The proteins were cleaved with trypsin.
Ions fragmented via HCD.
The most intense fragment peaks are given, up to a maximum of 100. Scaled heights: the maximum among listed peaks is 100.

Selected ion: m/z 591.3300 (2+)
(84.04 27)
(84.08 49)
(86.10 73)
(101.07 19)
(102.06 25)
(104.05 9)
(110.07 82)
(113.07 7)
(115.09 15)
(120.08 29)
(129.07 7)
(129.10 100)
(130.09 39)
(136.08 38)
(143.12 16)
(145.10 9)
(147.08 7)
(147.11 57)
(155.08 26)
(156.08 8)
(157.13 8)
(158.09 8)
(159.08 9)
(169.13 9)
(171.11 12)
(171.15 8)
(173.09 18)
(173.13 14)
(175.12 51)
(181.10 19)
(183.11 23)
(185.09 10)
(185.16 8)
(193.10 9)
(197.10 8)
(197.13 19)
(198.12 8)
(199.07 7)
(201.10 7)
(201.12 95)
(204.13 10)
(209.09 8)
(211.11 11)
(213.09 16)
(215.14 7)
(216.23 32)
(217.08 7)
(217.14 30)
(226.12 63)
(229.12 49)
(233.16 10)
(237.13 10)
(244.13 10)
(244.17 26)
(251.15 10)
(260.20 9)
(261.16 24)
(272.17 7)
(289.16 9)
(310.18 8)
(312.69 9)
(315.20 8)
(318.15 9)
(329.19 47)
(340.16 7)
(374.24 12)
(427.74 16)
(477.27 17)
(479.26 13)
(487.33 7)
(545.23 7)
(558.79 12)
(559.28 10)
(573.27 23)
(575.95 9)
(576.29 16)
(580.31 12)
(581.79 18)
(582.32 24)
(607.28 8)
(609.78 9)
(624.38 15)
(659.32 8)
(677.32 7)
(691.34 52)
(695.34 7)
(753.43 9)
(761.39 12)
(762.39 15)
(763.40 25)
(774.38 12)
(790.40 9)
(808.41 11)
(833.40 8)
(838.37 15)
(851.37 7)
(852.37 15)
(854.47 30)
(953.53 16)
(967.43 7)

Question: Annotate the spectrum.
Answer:
* 147.11 = y1
* 261.16 = y2
* 374.24 = y3
* 487.33 = y4
* 624.38 = y5
* 312.69 = y5++
* 753.43 = y6
* 854.47 = y7
* 427.74 = y7++
* 953.53 = y8
* 477.27 = y8++
* 229.12 = b2
* 695.34 = b6
* 808.41 = b7
* 129.10 = y1-H2O
* 130.09 = y1-NH3
* 244.13 = y2-NH3
* 211.11 = b2-H2O
* 310.18 = b3-H2O
* 677.32 = b6-H2O
* 790.40 = b7-H2O
* 102.06 = a1
* 201.12 = a2
* 582.32 = parent-H2O++
* 84.04 = imm E-H2O
* 84.08 = imm K-NH3
* 86.10 = imm L/I
* 110.07 = imm H

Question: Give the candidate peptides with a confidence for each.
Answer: EVVTEHLINK
Estimated probability: 99%